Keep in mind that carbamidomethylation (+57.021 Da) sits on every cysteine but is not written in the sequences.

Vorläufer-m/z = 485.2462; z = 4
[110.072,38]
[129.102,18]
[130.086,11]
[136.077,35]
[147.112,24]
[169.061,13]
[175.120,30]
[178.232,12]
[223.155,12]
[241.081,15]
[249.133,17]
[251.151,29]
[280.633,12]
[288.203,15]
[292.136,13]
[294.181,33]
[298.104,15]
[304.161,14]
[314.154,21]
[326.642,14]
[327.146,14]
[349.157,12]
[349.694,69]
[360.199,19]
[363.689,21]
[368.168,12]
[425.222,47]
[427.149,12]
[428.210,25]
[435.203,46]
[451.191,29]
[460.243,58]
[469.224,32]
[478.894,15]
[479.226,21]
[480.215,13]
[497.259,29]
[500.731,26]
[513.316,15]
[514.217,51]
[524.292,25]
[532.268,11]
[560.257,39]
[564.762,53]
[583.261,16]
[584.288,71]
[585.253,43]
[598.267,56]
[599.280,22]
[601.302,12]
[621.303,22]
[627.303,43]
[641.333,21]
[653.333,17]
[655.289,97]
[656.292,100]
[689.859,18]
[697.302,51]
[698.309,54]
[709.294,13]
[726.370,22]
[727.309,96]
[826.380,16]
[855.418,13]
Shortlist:
1. HLGDHPDEVQLLSHGQR | firm, 99%
Mods: none | Precursor mass error: +2.7 ppm | Bonds covered: 11 of 16 | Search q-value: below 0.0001 | Order taken from the database: H1-L2, G3-H5, D7-E8, G15-Q16
Annotation: {"584.288": "y5", "460.243": "y12³⁺", "564.762": "b10²⁺", "560.257": "b5", "110.072": "H immonium", "175.120": "y1", "451.191": "b8²⁺", "251.151": "b2", "497.259": "y4", "500.731": "b9²⁺", "621.303": "b11²⁺", "641.333": "y11²⁺", "360.199": "y3", "689.859": "y12²⁺", "249.133": "y4²⁺", "223.155": "a2", "280.633": "b5²⁺"}

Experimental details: Digestion of the proteins employed trypsin. The instrument was Orbitrap Fusion Lumos, and the fragmentation method was HCD.